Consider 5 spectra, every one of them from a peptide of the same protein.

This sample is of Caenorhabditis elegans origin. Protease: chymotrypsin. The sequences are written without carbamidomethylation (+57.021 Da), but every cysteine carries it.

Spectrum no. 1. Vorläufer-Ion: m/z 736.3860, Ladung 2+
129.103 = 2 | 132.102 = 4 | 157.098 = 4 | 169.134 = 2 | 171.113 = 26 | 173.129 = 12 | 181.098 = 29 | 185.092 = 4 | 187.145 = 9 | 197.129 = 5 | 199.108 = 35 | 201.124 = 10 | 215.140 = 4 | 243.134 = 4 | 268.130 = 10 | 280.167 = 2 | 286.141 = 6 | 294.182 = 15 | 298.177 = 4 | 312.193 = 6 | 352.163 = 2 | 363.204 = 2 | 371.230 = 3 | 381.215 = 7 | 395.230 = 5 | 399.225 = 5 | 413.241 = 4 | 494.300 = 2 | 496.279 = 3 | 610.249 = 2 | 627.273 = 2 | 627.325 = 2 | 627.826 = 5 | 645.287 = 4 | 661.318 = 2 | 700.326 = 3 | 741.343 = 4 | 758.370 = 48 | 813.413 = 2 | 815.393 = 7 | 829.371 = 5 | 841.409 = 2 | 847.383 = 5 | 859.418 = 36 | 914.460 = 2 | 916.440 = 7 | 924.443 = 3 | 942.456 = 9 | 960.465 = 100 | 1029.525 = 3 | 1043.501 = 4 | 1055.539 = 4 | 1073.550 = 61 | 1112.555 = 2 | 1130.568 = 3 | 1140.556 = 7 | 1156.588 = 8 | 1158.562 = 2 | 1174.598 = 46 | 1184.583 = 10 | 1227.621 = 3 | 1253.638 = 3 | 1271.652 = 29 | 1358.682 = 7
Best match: ISPTLTTPRDEEL [0.99]
Fragment assignments:
129.103 = 2 ? | 132.102 = 4 y1 | 157.098 = 4 int(SP-CO) | 169.134 = 2 ? | 171.113 = 26 int(PT-CO) | 173.129 = 12 a2 | 181.098 = 29 int(PT-H2O) | 185.092 = 4 int(SP) | 187.145 = 9 int(TL-CO) | 197.129 = 5 int(TL-H2O) | 199.108 = 35 int(PT) | 201.124 = 10 b2 | 215.140 = 4 int(TL) | 243.134 = 4 y2-H2O | 268.130 = 10 int(SPT-H2O) | 280.167 = 2 b3-H2O | 286.141 = 6 int(SPT) | 294.182 = 15 int(PTL-H2O) | 298.177 = 4 b3 | 312.193 = 6 int(PTL) | 352.163 = 2 ? | 363.204 = 2 ? | 371.230 = 3 a4 | 381.215 = 7 b4-H2O | 395.230 = 5 ? | 399.225 = 5 b4 | 413.241 = 4 int(PTLT) | 494.300 = 2 b5-H2O | 496.279 = 3 ? | 610.249 = 2 ? | 627.273 = 2 int(PRDEE) | 627.325 = 2 y11-H2O²⁺ | 627.826 = 5 ? | 645.287 = 4 ? | 661.318 = 2 y5 | 700.326 = 3 ? | 741.343 = 4 y6-NH3 | 758.370 = 48 y6 | 813.413 = 2 ? | 815.393 = 7 ? | 829.371 = 5 ? | 841.409 = 2 y7-H2O | 847.383 = 5 ? | 859.418 = 36 y7 | 914.460 = 2 ? | 916.440 = 7 ? | 924.443 = 3 ? | 942.456 = 9 y8-H2O | 960.465 = 100 y8 | 1029.525 = 3 ? | 1043.501 = 4 ? | 1055.539 = 4 y9-H2O | 1073.550 = 61 y9 | 1112.555 = 2 ? | 1130.568 = 3 ? | 1140.556 = 7 ? | 1156.588 = 8 y10-H2O | 1158.562 = 2 ? | 1174.598 = 46 y10 | 1184.583 = 10 ? | 1227.621 = 3 ? | 1253.638 = 3 y11-H2O | 1271.652 = 29 y11 | 1358.682 = 7 y12

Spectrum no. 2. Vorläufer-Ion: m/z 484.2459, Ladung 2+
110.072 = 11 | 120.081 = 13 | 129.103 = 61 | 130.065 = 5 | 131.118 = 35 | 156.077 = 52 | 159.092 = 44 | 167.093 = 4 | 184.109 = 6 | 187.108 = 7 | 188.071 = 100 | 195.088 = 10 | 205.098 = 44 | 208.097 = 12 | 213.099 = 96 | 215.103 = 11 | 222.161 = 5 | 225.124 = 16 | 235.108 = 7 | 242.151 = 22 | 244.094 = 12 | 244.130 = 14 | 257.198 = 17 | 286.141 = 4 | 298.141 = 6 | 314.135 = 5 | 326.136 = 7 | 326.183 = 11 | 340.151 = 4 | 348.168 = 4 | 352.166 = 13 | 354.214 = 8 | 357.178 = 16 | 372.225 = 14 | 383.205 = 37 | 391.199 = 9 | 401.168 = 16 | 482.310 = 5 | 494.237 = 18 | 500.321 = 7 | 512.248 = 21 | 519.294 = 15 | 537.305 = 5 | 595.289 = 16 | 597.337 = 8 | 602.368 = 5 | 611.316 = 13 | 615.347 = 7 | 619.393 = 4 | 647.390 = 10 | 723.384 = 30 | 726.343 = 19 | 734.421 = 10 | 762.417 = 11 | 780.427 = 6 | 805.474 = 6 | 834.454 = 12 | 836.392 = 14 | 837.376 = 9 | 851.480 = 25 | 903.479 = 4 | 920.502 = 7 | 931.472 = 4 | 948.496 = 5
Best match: LQDVEGIGH [0.99]
Fragment assignments:
110.072 = 11 immonium H | 120.081 = 13 ? | 129.103 = 61 ? | 130.065 = 5 ? | 131.118 = 35 ? | 156.077 = 52 y1 | 159.092 = 44 ? | 167.093 = 4 ? | 184.109 = 6 ? | 187.108 = 7 ? | 188.071 = 100 ? | 195.088 = 10 y2-H2O | 205.098 = 44 ? | 208.097 = 12 ? | 213.099 = 96 y2 | 215.103 = 11 ? | 222.161 = 5 ? | 225.124 = 16 b2-NH3 | 235.108 = 7 ? | 242.151 = 22 b2 | 244.094 = 12 ? | 244.130 = 14 ? | 257.198 = 17 ? | 286.141 = 4 int(VEG) | 298.141 = 6 ? | 314.135 = 5 ? | 326.136 = 7 ? | 326.183 = 11 y3 | 340.151 = 4 b3-NH3 | 348.168 = 4 ? | 352.166 = 13 ? | 354.214 = 8 ? | 357.178 = 16 b3 | 372.225 = 14 ? | 383.205 = 37 y4 | 391.199 = 9 ? | 401.168 = 16 int(DVEG) | 482.310 = 5 ? | 494.237 = 18 y5-H2O | 500.321 = 7 ? | 512.248 = 21 y5 | 519.294 = 15 ? | 537.305 = 5 ? | 595.289 = 16 ? | 597.337 = 8 ? | 602.368 = 5 ? | 611.316 = 13 y6 | 615.347 = 7 ? | 619.393 = 4 ? | 647.390 = 10 ? | 723.384 = 30 ? | 726.343 = 19 y7 | 734.421 = 10 ? | 762.417 = 11 ? | 780.427 = 6 ? | 805.474 = 6 ? | 834.454 = 12 ? | 836.392 = 14 y8-H2O | 837.376 = 9 y8-NH3 | 851.480 = 25 ? | 903.479 = 4 ? | 920.502 = 7 ? | 931.472 = 4 ? | 948.496 = 5 ?

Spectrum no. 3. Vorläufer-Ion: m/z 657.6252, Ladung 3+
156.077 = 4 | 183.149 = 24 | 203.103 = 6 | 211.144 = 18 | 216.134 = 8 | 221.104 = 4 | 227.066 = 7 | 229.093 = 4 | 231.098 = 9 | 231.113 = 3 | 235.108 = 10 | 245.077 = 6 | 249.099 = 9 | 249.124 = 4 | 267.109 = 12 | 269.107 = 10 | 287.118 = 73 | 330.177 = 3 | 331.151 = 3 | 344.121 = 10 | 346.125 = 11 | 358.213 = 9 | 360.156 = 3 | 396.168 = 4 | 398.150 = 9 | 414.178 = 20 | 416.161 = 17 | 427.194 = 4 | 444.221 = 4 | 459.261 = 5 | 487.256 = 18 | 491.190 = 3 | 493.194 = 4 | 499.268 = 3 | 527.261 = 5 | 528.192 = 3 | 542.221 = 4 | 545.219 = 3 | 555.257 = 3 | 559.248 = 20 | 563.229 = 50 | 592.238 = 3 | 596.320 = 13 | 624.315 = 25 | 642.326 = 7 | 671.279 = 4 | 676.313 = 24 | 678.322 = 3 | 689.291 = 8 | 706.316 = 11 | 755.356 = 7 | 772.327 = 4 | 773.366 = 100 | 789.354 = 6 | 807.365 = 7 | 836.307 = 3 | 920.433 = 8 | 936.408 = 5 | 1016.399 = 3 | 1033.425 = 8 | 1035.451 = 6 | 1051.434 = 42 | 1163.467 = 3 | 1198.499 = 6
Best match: SKNNDFTEDFPIFEHM [0.99]
Fragment assignments:
156.077 = 4 ? | 183.149 = 24 int(PI-CO) | 203.103 = 6 int(TE-CO) | 211.144 = 18 int(PI) | 216.134 = 8 b2 | 221.104 = 4 ? | 227.066 = 7 int(ED-H2O) | 229.093 = 4 int(NN) | 231.098 = 9 int(TE) | 231.113 = 3 int(FT-H2O) | 235.108 = 10 ? | 245.077 = 6 int(ED) | 249.099 = 9 int(EH-H2O) | 249.124 = 4 int(FT) | 267.109 = 12 int(EH) | 269.107 = 10 y2-H2O | 287.118 = 73 y2 | 330.177 = 3 b3 | 331.151 = 3 ? | 344.121 = 10 int(NND) | 346.125 = 11 int(TED) | 358.213 = 9 int(FPI) | 360.156 = 3 int(DFP) | 396.168 = 4 int(FEH-H2O) | 398.150 = 9 y3-H2O | 414.178 = 20 int(FEH) | 416.161 = 17 y3 | 427.194 = 4 b4-NH3 | 444.221 = 4 b4 | 459.261 = 5 ? | 487.256 = 18 int(PIFE) | 491.190 = 3 int(NNDF) | 493.194 = 4 int(DFTE) | 499.268 = 3 ? | 527.261 = 5 int(IFEH) | 528.192 = 3 ? | 542.221 = 4 b5-NH3 | 545.219 = 3 y4-H2O | 555.257 = 3 ? | 559.248 = 20 b5 | 563.229 = 50 y4 | 592.238 = 3 ? | 596.320 = 13 ? | 624.315 = 25 int(PIFEH) | 642.326 = 7 ? | 671.279 = 4 ? | 676.313 = 24 y5 | 678.322 = 3 a6 | 689.291 = 8 b6-NH3 | 706.316 = 11 b6 | 755.356 = 7 y6-H2O | 772.327 = 4 ? | 773.366 = 100 y6 | 789.354 = 6 b7-H2O | 807.365 = 7 b7 | 836.307 = 3 ? | 920.433 = 8 y7 | 936.408 = 5 b8 | 1016.399 = 3 ? | 1033.425 = 8 b9-H2O | 1035.451 = 6 ? | 1051.434 = 42 b9 | 1163.467 = 3 ? | 1198.499 = 6 b10

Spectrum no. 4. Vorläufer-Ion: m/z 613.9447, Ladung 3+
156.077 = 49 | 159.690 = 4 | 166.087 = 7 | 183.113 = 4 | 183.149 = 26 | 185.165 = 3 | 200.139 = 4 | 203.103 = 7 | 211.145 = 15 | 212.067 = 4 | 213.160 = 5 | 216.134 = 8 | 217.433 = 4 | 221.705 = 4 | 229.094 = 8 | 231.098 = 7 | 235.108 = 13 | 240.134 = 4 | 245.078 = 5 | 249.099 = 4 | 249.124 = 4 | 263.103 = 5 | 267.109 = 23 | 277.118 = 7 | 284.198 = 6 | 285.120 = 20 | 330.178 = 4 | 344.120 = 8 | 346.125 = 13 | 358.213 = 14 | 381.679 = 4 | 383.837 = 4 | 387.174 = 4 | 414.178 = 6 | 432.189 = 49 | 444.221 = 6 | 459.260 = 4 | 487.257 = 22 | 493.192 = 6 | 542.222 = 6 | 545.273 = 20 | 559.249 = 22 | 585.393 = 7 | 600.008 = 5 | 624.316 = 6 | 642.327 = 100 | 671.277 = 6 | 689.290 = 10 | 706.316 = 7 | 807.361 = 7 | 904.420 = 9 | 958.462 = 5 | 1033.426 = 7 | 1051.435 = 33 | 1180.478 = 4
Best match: SKNNDFTEDFPIFEH [0.99]
Fragment assignments:
156.077 = 49 y1 | 159.690 = 4 ? | 166.087 = 7 ? | 183.113 = 4 ? | 183.149 = 26 int(PI-CO) | 185.165 = 3 ? | 200.139 = 4 ? | 203.103 = 7 int(TE-CO) | 211.145 = 15 int(PI) | 212.067 = 4 ? | 213.160 = 5 ? | 216.134 = 8 b2 | 217.433 = 4 ? | 221.705 = 4 ? | 229.094 = 8 int(NN) | 231.098 = 7 int(TE) | 235.108 = 13 int(DF-CO) | 240.134 = 4 ? | 245.078 = 5 int(ED) | 249.099 = 4 ? | 249.124 = 4 int(FT) | 263.103 = 5 int(DF) | 267.109 = 23 y2-H2O | 277.118 = 7 int(FE) | 284.198 = 6 ? | 285.120 = 20 y2 | 330.178 = 4 b3 | 344.120 = 8 int(NND) | 346.125 = 13 int(TED) | 358.213 = 14 int(FPI) | 381.679 = 4 ? | 383.837 = 4 ? | 387.174 = 4 ? | 414.178 = 6 y3-H2O | 432.189 = 49 y3 | 444.221 = 6 b4 | 459.260 = 4 ? | 487.257 = 22 int(PIFE) | 493.192 = 6 int(DFTE) | 542.222 = 6 b5-NH3 | 545.273 = 20 y4 | 559.249 = 22 b5 | 585.393 = 7 ? | 600.008 = 5 ? | 624.316 = 6 y5-H2O | 642.327 = 100 y5 | 671.277 = 6 ? | 689.290 = 10 b6-NH3 | 706.316 = 7 b6 | 807.361 = 7 b7 | 904.420 = 9 y7 | 958.462 = 5 ? | 1033.426 = 7 b9-H2O | 1051.435 = 33 b9 | 1180.478 = 4 ?

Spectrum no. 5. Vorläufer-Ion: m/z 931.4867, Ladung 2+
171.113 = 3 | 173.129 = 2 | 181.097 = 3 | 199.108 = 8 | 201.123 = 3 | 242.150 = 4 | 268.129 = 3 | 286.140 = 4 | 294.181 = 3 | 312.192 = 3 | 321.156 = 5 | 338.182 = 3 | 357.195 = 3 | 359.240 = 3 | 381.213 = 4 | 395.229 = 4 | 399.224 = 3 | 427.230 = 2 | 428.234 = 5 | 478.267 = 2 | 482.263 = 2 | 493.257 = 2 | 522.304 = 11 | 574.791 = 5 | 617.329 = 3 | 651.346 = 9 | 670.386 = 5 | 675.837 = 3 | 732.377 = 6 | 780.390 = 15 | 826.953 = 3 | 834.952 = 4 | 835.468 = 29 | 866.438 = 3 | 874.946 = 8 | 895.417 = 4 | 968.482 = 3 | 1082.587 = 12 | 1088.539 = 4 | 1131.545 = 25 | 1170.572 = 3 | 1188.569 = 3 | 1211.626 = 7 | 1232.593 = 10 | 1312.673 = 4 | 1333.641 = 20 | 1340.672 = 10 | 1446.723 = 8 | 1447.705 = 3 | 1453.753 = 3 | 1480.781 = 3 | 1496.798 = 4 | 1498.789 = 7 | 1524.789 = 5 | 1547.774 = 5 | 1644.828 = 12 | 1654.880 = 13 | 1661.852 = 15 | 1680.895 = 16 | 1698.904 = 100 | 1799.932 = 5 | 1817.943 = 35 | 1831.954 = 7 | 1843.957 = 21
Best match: ISPTLTTPRDEELARY [0.99]
Fragment assignments:
171.113 = 3 int(PT-CO) | 173.129 = 2 a2 | 181.097 = 3 int(PT-H2O) | 199.108 = 8 int(PT) | 201.123 = 3 b2 | 242.150 = 4 ? | 268.129 = 3 int(SPT-H2O) | 286.140 = 4 int(SPT) | 294.181 = 3 int(PTL-H2O) | 312.192 = 3 int(PTL) | 321.156 = 5 y2-NH3 | 338.182 = 3 y2 | 357.195 = 3 ? | 359.240 = 3 ? | 381.213 = 4 b4-H2O | 395.229 = 4 ? | 399.224 = 3 b4 | 427.230 = 2 ? | 428.234 = 5 ? | 478.267 = 2 ? | 482.263 = 2 ? | 493.257 = 2 ? | 522.304 = 11 y4 | 574.791 = 5 y9²⁺ | 617.329 = 3 ? | 651.346 = 9 y5 | 670.386 = 5 ? | 675.837 = 3 y11²⁺ | 732.377 = 6 y12²⁺ | 780.390 = 15 y6 | 826.953 = 3 ? | 834.952 = 4 ? | 835.468 = 29 ? | 866.438 = 3 y15-NH3²⁺ | 874.946 = 8 y15²⁺ | 895.417 = 4 y7 | 968.482 = 3 ? | 1082.587 = 12 b10 | 1088.539 = 4 ? | 1131.545 = 25 y9-NH3 | 1170.572 = 3 ? | 1188.569 = 3 ? | 1211.626 = 7 b11 | 1232.593 = 10 y10-NH3 | 1312.673 = 4 a12 | 1333.641 = 20 y11-NH3 | 1340.672 = 10 b12 | 1446.723 = 8 y12-NH3 | 1447.705 = 3 ? | 1453.753 = 3 b13 | 1480.781 = 3 ? | 1496.798 = 4 a14 | 1498.789 = 7 ? | 1524.789 = 5 b14 | 1547.774 = 5 y13-NH3 | 1644.828 = 12 y14-NH3 | 1654.880 = 13 ? | 1661.852 = 15 y14 | 1680.895 = 16 b15 | 1698.904 = 100 ? | 1799.932 = 5 ? | 1817.943 = 35 ? | 1831.954 = 7 ? | 1843.957 = 21 ?

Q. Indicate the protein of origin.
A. Large ribosomal subunit protein bL9m (mrpl-9, Q95X39).

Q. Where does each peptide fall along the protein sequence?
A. LQDVEGIGH (71-79), ISPTLTTPRDEEL (227-239), ISPTLTTPRDEELARY (227-242), SKNNDFTEDFPIFEH (252-266), SKNNDFTEDFPIFEHM (252-267).

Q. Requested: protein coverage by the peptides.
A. Of the 276 residues in the protein, the peptides cover 41, or 15%.